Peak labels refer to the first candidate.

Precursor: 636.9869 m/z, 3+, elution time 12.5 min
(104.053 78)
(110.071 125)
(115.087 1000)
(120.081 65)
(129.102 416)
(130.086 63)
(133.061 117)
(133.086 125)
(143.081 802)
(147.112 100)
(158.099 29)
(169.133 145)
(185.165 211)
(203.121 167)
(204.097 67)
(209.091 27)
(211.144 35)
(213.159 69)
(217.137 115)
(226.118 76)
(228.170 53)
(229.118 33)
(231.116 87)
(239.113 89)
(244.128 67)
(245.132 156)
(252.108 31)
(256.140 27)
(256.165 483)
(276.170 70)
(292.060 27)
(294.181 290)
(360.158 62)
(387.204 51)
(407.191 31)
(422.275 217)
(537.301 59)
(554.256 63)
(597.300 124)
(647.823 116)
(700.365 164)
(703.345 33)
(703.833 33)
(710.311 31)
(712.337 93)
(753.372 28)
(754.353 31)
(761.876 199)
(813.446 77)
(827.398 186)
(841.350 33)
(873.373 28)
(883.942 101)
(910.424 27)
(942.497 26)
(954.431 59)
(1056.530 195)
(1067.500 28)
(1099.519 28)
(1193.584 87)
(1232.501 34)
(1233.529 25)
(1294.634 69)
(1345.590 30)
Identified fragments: M immonium 104.053; H immonium 110.071; a(1) 115.087; F immonium 120.081; y(1)-H2O 129.102; y(1)-NH3 130.086; b(1) 143.081; y(1) 147.112; internal MV-CO 203.121; internal LM-CO 217.137; a(2) 228.170; internal VE 229.118; internal MV 231.116; internal TH 239.113; internal DK 244.128; internal LM 245.132; internal HN 252.108; b(2) 256.165; y(2)-H2O 276.170; y(2) 294.181; internal MVE 360.158; b(3) 387.204; internal YDK 407.191; y(3) 422.275; y(4) 537.301; internal YDKF 554.256; y(9)^2+ 597.300; y(10)^2+ 647.823; y(5) 700.365; y(11)-H2O^2+ 703.345; y(11)-NH3^2+ 703.833; y(11)^2+ 712.337; y(12)-NH3^2+ 753.372; y(12)^2+ 761.876; y(6) 813.446; y(13)^2+ 827.398; y(14)^2+ 883.942; y(7) 942.497; y(8) 1056.530; y(9) 1193.584; y(10) 1294.634
Peptide: [Carbamyl]-VLMVETHNEIYDKFK, 0.99
Modified residues: carbamylation on the N-terminus; Molecular formula: C86H133N21O26S; Theoretical neutral mass: 1907.9451 Da; Matched intensity: 83%; Bonds covered: 14 of 14; Organism: Homo sapiens; Neutral mass: 1907.939 Da; Stretches of unproven order: none

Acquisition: In terms of species, the sample is from Homo sapiens. The sample: material: recombinant latency-associated peptide of TGF-beta1; treatment: PAD2 citrullination. Proteins were proteolysed with trypsin. Fragmentation = HCD.